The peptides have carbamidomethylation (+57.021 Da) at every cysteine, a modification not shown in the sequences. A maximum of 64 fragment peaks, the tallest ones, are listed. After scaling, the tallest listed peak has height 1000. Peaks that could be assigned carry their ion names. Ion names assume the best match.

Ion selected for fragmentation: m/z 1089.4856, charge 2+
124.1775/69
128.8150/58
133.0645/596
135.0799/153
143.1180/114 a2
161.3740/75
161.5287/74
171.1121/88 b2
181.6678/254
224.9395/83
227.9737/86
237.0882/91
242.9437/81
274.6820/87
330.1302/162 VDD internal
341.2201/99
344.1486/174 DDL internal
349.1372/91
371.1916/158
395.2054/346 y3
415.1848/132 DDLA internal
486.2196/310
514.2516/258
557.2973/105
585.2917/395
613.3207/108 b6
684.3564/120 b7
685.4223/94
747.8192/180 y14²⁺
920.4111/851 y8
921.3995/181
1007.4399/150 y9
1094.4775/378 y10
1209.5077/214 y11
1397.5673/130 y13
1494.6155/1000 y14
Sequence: AVVDDLAPGMDSSPPSEDYGR
Probability: 90%
Formula: C91H140N24O36S
Intensity explained: 55%
Protein match: Replicative DNA helicase DnaB (dnaB, P9WMR3)
Taxon: Mycobacterium tuberculosis
Observed mass: 2176.957 Da
Residues whose order the peaks leave open: A1-V2, V3-L6, G9-M10, P14-D18, Y19-R21

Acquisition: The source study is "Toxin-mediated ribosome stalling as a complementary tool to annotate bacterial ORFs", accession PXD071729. Species: Mycobacterium tuberculosis H37Rv. Cleaved with trypsin. The data come from Orbitrap Eclipse.